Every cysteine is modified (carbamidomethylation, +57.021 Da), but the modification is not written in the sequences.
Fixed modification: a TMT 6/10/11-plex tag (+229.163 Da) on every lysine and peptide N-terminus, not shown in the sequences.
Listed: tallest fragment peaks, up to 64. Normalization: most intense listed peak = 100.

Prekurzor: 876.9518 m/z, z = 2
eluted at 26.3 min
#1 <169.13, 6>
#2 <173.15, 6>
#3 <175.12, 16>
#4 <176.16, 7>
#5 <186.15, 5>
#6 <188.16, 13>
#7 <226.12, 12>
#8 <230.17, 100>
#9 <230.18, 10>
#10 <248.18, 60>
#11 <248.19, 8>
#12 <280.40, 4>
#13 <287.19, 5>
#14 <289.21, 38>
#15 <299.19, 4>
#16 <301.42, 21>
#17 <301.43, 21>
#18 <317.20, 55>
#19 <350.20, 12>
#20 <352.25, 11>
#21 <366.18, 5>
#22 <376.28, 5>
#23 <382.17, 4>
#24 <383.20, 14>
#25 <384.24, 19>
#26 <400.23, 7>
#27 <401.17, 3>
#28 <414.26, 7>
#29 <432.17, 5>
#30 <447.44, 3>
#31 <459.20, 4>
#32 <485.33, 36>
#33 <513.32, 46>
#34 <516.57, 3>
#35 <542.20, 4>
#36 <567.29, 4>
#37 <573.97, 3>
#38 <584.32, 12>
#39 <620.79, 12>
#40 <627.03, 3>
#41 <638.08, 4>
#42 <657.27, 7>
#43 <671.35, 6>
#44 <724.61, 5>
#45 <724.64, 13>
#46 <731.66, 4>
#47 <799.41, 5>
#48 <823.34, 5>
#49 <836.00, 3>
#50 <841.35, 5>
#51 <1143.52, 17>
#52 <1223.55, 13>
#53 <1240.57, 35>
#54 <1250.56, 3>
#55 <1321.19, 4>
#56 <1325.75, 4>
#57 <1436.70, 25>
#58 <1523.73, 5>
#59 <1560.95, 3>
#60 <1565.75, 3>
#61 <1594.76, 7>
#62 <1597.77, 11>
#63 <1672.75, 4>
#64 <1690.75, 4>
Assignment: SPVPPSCQSPSPQR
Est. probability: 0.99
Mods: only the fixed ones
Calculated mass: 1751.8828 Da
Error: +3.6 ppm
Share of listed intensity explained: 58%
Backbone bonds with an ion: 9 of 13
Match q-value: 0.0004
Protein's organism: Mus musculus
Order not shown by the fragments: P5-C7, P10-S11, P12-Q13
Peak assignments:
* 175.12 = y1
* 226.12 = int PQ
* 230.17 = tag ion
* 289.21 = a1
* 317.20 = b1
* 383.20 = y3-NH3
* 400.23 = y3
* 414.26 = b2
* 485.33 = a3
* 513.32 = b3
* 567.29 = y5-NH3
* 584.32 = y5
* 620.79 = y11(2+)
* 657.27 = int PPSCQS
* 671.35 = y6
* 799.41 = y7
* 1143.52 = y10
* 1223.55 = y11-NH3
* 1240.57 = y11
* 1436.70 = y13

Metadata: The sample was sourced from Mus musculus. Experimental condition: run type: fraction series; material: hippocampus; time: 12 months of age; extract: RIPA-insoluble fraction (8 M urea, 2% SDS); tmt mix: wild type and N40K transgenic; fraction: 34. enzyme=trypsin. Spectra from Q Exactive HF, fragmentation method HCD.